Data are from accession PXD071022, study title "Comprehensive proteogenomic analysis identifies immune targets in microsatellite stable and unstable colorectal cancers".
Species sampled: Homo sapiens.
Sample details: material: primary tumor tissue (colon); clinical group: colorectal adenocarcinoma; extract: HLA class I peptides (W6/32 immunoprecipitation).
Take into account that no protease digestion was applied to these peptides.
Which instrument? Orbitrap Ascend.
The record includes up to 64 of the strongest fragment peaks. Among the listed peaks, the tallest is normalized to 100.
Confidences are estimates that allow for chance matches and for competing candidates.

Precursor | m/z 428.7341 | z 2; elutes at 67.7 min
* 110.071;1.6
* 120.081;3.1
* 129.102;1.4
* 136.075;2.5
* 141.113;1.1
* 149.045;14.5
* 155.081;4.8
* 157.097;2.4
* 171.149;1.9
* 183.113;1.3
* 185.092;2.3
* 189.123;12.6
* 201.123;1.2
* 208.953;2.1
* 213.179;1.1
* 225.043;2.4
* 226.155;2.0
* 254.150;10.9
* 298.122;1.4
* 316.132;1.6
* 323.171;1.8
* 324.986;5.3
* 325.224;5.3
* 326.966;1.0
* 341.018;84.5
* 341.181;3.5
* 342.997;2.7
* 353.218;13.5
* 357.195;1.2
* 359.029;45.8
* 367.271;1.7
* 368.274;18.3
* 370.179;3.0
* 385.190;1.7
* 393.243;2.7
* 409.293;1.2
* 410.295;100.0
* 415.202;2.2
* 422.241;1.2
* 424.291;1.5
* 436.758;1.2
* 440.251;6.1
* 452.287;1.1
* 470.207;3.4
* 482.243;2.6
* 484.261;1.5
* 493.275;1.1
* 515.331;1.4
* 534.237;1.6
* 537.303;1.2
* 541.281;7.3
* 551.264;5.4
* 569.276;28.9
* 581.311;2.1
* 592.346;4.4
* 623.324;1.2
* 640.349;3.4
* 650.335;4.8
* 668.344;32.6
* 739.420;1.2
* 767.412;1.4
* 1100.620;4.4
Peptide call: SPMPGVVVA 99%
Mods: none | Explained intensity: 22% | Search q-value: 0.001 | Protein match: Propionyl-CoA carboxylase alpha chain, mitochondrial (PCCA, P05165) | Position in protein: 664-672 | Neutral mass: 855.454 Da | Order not fixed by the main ion series: S1-P2, P4-G5
Peak assignments: 668.344: b7, 569.276: b6, 189.123: y2, 541.281: a6, 551.264: b6-H2O, 650.335: b7-H2O, 470.207: b5, 640.349: a7, 157.097: a2, 185.092: b2, 316.132: b3, 767.412: b8, 298.122: b3-H2O, 739.420: a8